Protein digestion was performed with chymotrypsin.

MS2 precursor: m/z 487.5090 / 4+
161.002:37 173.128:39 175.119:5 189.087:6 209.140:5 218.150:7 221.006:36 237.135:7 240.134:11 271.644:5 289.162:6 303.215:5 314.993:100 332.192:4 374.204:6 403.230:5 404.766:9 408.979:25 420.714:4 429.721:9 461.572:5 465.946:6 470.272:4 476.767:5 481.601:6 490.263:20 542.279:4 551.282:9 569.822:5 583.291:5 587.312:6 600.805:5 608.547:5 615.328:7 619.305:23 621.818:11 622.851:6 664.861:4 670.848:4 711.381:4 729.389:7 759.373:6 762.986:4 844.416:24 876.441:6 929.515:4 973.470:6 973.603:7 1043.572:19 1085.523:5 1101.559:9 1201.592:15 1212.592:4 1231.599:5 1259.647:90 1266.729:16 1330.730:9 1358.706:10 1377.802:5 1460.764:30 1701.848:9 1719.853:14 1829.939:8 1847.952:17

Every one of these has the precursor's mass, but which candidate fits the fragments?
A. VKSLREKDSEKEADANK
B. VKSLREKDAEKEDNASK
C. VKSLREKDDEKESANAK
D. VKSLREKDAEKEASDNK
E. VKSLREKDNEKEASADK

C
b and y ions with a match: 4 for A, 2 for B, 11 for C, 2 for D and 2 for E.

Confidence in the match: almost certain
Interpreted peaks: 619.305 is y6, 490.263 is y5, 1847.952 is y16, 1719.853 is y15, 1701.848 is y15-18, 429.721 is y8-18(2+), 1829.939 is y16-18, 218.150 is y2, 729.389 is b12(2+), 973.470 is y9-18, 876.441 is y8, 374.204 is y7(2+), 403.230 is y4, 332.192 is y3, 664.861 is b11(2+), 470.272 is b8-17(2+)